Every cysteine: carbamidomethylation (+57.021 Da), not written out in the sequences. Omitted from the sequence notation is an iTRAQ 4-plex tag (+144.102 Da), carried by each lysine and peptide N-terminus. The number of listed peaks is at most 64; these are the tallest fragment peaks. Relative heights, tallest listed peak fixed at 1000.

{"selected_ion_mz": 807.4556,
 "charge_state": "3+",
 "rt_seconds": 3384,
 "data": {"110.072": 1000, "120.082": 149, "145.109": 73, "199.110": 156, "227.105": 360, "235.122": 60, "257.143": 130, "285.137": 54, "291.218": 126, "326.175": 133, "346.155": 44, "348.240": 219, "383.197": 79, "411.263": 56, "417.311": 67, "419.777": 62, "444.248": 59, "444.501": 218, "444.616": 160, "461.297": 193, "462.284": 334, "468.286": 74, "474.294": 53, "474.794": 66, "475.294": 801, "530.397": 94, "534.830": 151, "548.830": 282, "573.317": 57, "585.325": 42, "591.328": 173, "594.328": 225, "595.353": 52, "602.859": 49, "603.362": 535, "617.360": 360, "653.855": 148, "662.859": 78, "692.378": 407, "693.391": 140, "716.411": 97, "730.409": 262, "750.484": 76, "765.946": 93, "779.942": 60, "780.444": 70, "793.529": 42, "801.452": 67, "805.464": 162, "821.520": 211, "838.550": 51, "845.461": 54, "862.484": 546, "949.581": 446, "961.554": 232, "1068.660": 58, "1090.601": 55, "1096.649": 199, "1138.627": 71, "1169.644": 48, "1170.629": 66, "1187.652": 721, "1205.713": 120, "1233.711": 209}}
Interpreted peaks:
291.218,y1
348.240,y2
462.284,y3
591.328,y4
692.378,y5
805.464,y6
862.484,y7
961.554,y8
1090.601,y9
1187.652,y10
594.328,y10 2+
662.859,y11 2+
417.311,b1
530.397,b2
750.484,b4
821.520,b5
411.263,b5 2+
949.581,b6
475.294,b6 2+
1096.649,b7
548.830,b7 2+
1233.711,b8
617.360,b8 2+
730.409,b10 2+
779.942,b11 2+
573.317,y4-H2O
845.461,y7-NH3
1169.644,y10-H2O
1170.629,y10-NH3
585.325,y10-H2O 2+
653.855,y11-H2O 2+
793.529,a5
1068.660,a7
1205.713,a8
801.452,parent-H2O 3+
199.110,internal-PE-CO
227.105,internal-PE
235.122,internal-HP
257.143,internal-FH-CO
285.137,internal-FH
326.175,internal-PEV
383.197,internal-PEVG
110.072,imm H
120.082,imm F
145.109,cleaved tag
693.391,y5 isotope
780.444,b11 2+ isotope
Likeliest peptide: KLYGAQFHPEVGLTENGK (prob. 99%)
Chemical formula: C102[13C]9H174N27[15N]3O30 | Matched intensity: 82% | Cleavages seen: 16 of 17 | Source protein: GMP synthase [glutamine-hydrolyzing] (GMPS, P49915) | Organism: Homo sapiens | Neutral mass: 2419.345 Da

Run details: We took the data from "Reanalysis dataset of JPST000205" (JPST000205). Source organism: Homo sapiens. Peptides were generated by digestion with trypsin. Spectra from LTQ Orbitrap Velos.